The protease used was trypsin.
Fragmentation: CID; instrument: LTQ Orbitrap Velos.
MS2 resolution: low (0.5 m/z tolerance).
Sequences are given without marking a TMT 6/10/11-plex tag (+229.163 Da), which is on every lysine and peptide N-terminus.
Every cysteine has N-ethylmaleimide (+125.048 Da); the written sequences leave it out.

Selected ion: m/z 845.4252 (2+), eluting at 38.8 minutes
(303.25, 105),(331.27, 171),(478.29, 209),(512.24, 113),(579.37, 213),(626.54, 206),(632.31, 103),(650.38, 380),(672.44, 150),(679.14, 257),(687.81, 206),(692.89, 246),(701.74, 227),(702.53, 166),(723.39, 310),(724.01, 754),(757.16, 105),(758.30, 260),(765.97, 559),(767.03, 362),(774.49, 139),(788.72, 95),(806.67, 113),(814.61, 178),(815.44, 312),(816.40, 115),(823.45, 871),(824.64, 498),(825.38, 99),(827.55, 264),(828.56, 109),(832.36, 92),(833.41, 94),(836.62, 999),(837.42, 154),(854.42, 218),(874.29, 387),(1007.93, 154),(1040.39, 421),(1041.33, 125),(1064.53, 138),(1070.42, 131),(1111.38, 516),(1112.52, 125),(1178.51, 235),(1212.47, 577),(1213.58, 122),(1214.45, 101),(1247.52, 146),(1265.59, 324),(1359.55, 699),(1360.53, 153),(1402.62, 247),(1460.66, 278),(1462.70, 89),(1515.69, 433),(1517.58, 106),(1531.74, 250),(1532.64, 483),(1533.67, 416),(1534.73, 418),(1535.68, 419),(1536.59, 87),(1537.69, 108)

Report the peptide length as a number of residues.
The peptide is 11 residues long.

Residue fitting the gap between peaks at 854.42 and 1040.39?
For a gap of 185.97, the match is tryptophan (W), with residue mass 186.08.

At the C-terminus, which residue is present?
Arginine, R.

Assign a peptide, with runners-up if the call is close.
* TFTAWCNSHLR [0.99]

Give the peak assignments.
303.25 -> a(1); 331.27 -> b(1); 478.29 -> b(2); 512.24 -> y(4); 579.37 -> b(3); 632.31 -> b(4)-H2O; 650.38 -> b(4); 701.74 -> b(9)++; 758.30 -> b(10)++; 836.62 -> precursor-H2O++; 854.42 -> y(6); 1040.39 -> y(7); 1041.33 -> y(7) 13C; 1064.53 -> b(6); 1111.38 -> y(8); 1112.52 -> y(8) 13C; 1178.51 -> b(7); 1212.47 -> y(9); 1213.58 -> y(9) 13C; 1247.52 -> b(8)-H2O; 1265.59 -> b(8); 1359.55 -> y(10); 1360.53 -> y(10) 13C; 1402.62 -> b(9); 1515.69 -> b(10)

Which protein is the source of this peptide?
Alpha-actinin-1 (Actn1, Q7TPR4), residues 36 to 46; it is shared, with other genes numbering 3.